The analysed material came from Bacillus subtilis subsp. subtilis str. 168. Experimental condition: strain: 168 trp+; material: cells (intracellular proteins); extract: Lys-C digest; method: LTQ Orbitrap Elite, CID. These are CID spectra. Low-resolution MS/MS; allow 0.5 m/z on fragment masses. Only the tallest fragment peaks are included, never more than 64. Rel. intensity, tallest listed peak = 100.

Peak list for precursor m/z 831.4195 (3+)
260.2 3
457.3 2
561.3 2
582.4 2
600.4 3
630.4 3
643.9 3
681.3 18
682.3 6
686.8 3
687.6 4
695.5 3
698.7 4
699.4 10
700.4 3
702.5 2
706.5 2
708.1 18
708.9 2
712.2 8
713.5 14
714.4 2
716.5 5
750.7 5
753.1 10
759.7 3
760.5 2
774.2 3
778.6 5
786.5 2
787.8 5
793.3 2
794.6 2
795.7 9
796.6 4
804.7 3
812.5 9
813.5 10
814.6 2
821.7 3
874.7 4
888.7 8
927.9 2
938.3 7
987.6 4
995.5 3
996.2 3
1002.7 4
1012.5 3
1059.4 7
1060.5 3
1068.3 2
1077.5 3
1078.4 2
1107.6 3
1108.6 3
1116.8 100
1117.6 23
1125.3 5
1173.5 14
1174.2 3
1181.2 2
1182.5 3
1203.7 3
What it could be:
* IEDYVVENDRRN[+0.9840]SAIPMLDLK with an M+1 precursor, probability 0.50
* IEDYVVEN[+0.9840]DRRN[+0.9840]SAIPMLDLK, probability 0.20
* another sequence or form, probability 0.30
Deamidation and a 13C precursor both add about 1 Da.
Neutral mass: 2491.237 Da (M+1 peak)
Peak assignments (top candidate): 1116.8 b19^2; 708.1 y12^2; 1173.5 b20^2; 699.4 y6-NH3 or y12-NH3^2; 753.1 b12^2; 813.5 y14-H2O^2; 812.5 y7-NH3; 712.2 y18^3; 888.7 b15^2; 716.5 y6; 987.6 y9; 260.2 y2; 695.5 b11^2; 1077.5 b9